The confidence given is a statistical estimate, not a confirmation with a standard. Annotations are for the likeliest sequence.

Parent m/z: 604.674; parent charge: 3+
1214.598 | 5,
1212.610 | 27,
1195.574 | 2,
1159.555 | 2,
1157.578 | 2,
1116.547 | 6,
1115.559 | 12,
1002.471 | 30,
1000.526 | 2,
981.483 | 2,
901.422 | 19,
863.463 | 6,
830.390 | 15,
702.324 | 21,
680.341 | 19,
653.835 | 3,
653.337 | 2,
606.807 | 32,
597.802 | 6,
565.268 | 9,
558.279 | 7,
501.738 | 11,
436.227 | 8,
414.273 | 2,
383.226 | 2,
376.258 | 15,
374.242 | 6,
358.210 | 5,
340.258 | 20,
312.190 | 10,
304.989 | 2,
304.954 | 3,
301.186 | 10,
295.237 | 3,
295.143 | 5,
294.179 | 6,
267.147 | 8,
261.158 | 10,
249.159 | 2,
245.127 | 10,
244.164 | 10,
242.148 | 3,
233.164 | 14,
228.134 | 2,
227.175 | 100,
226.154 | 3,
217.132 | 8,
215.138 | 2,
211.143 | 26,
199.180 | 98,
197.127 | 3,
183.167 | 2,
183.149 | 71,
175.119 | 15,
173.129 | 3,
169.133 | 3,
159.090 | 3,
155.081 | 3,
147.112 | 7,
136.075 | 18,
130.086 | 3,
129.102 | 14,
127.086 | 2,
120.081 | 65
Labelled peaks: y1 (175.12); y3 (436.23); y4 (565.27); y5 (702.32); y6 (830.39); y7 (901.42); y8 (1002.47); y8(2+) (501.74); y9 (1115.56); y9(2+) (558.28); y10 (1212.61); y10(2+) (606.81); y11(2+) (680.34); b2 (227.18); b3 (340.26); y10-NH3 (1195.57); y10-H2O(2+) (597.80); a2 (199.18); int. PL-CO (183.15); int. LT-H2O (197.13); int. PL (211.14); int. LT (215.14); int. FP-CO (217.13); int. LF-CO (233.16); int. FP (245.13); int. LF (261.16); int. PLT-H2O (294.18); int. PLT (312.19); int. LFP (358.21); int. LLF (374.24); int. PLTA (383.23); immonium F (120.08)
Matches:
1. LLLLFPLTAQHENFR	0.99
Modified residues: none; Monoisotopic mass: 1811.0094 Da; Share of listed intensity explained: 81%; Bond coverage: 12 of 14; Observed mass: 1811.000 Da; Peptide ends: one end was not made by the enzyme; Stretches of unproven order: N13-F14

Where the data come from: The biological material was derived from Mus musculus. Sample conditions: material: male germ cells; fraction: fraction 5. Digested with trypsin. Acquired on Q Exactive HF with HCD.